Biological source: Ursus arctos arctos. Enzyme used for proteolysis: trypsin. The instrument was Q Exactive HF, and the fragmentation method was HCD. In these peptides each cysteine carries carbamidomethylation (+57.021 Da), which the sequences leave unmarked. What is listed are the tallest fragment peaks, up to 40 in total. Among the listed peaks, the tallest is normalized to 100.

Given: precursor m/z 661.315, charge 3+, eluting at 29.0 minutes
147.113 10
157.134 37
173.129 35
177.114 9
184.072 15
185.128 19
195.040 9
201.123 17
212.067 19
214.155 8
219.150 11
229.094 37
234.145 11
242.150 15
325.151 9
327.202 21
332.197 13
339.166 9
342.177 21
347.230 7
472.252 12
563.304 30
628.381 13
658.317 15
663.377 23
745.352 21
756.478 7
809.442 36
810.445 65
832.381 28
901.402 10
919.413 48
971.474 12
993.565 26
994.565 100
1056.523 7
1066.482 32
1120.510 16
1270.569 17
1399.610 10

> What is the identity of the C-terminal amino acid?
Residue: lysine (K).

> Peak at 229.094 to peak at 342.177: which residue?
Difference 113.083, in line with leucine or isoleucine (L/I) (residue mass 113.084).

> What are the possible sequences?
NNLQLEGFFSSSGEHTSK
Match probability: 99%

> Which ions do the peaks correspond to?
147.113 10 y1
157.134 37 ?
173.129 35 ?
177.114 9 ?
184.072 15 ?
185.128 19 ?
195.040 9 ?
201.123 17 ?
212.067 19 b2-NH3
214.155 8 ?
219.150 11 ?
229.094 37 b2
234.145 11 y2
242.150 15 ?
325.151 9 b3-NH3
327.202 21 ?
332.197 13 ?
339.166 9 ?
342.177 21 b3
347.230 7 ?
472.252 12 y4
563.304 30 ?
628.381 13 ?
658.317 15 y6
663.377 23 ?
745.352 21 y7
756.478 7 ?
809.442 36 ?
810.445 65 ?
832.381 28 y8
901.402 10 y9-H2O
919.413 48 y9
971.474 12 ?
993.565 26 ?
994.565 100 ?
1056.523 7 ?
1066.482 32 y10
1120.510 16 ?
1270.569 17 y12
1399.610 10 y13

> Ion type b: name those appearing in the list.
b2 and b3.